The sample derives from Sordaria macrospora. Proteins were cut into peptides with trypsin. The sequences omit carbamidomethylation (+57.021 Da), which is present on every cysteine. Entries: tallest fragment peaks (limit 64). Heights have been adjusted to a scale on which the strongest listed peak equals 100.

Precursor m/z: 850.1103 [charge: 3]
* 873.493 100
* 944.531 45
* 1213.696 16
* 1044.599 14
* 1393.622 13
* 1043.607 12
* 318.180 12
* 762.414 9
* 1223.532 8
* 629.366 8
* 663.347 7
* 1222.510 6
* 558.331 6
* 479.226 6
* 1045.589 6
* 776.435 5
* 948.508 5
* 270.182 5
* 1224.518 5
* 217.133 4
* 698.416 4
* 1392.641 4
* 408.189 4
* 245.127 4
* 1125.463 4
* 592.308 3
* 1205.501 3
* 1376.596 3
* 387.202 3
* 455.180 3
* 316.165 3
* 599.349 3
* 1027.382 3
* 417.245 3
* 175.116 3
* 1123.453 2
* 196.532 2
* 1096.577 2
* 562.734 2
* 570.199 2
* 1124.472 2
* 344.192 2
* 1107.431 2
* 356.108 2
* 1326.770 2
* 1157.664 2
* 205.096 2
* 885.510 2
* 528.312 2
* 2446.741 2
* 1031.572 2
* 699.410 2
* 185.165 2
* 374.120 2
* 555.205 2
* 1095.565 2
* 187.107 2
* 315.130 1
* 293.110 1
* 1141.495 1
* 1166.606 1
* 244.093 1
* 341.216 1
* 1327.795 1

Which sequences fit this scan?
{"GFLVCNSNCAVIGLVAPFAALQAR": 0.99}

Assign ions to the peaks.
| m/z | ion |
|---|---|
| 175.116 | y_1 |
| 558.331 | y_5 |
| 629.366 | y_6 |
| 776.435 | y_7 |
| 873.493 | y_8 |
| 944.531 | y_9 |
| 1043.607 | y_10 |
| 1213.696 | y_12 |
| 1326.770 | y_13 |
| 205.096 | b_2 |
| 318.180 | b_3 |
| 417.245 | b_4 |
| 1123.453 | b_10 |
| 1222.510 | b_11 |
| 1392.641 | b_13 |
| 1205.501 | b_11-NH3 |
| 217.133 | int(PF-CO) |
| 245.127 | int(PF) |
| 270.182 | int(VIG) |
| 316.165 | int(APF) |
| 341.216 | int(AVIG) |
| 387.202 | int(APFA) |

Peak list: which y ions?
y1, y5, y6, y7, y8, y9, y10, y12 and y13.

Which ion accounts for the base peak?
m/z 873.493 is due to y_8, that is, the last 8 residues (PFAALQAR), charge 1+.

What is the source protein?
Aspartate-semialdehyde dehydrogenase (SMACR_01246, A0A8S8ZET6), residues 146 to 169.